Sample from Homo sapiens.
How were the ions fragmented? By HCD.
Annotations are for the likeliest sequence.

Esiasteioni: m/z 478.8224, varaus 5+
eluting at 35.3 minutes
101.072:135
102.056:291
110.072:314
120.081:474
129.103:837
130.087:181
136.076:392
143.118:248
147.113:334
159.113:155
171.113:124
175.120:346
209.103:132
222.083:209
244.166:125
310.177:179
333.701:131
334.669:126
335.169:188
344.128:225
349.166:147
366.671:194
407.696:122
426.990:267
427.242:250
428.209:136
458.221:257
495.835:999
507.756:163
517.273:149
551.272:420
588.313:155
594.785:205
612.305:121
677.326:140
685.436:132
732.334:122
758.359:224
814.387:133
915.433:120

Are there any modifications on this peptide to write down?
Modifications to report: none.

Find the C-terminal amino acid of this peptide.
The residue is lysine (K).

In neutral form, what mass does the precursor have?
2389.076 Da, i.e. (m/z − 1.00728) × 5.

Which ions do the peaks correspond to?
  147.11 y1 +K
  310.18 y2 +Y
  677.33 y5 +TEH
  814.39 y6 +H
  407.70 y6 2+
  915.43 y7 +T
  458.22 y7 2+
  507.76 y8 2+ +V
  551.27 y9 2+ +S
  594.79 y10 2+ +S
  758.36 b6
  428.21 b7 2+ +P
  129.10 y1-H2O
  130.09 y1-NH3
  344.13 int. PMD
  102.06 Imm-E
  110.07 Imm-H
  136.08 Imm-Y

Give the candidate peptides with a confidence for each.
- LKEEEEPMDTSSVTHTEHYK	99%

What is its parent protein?
Heterogeneous nuclear ribonucleoprotein R (HNRNPR, O43390), residues 12 to 31.

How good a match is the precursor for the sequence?
That is an error of +0.5 ppm, since the calculated m/z is 478.8222.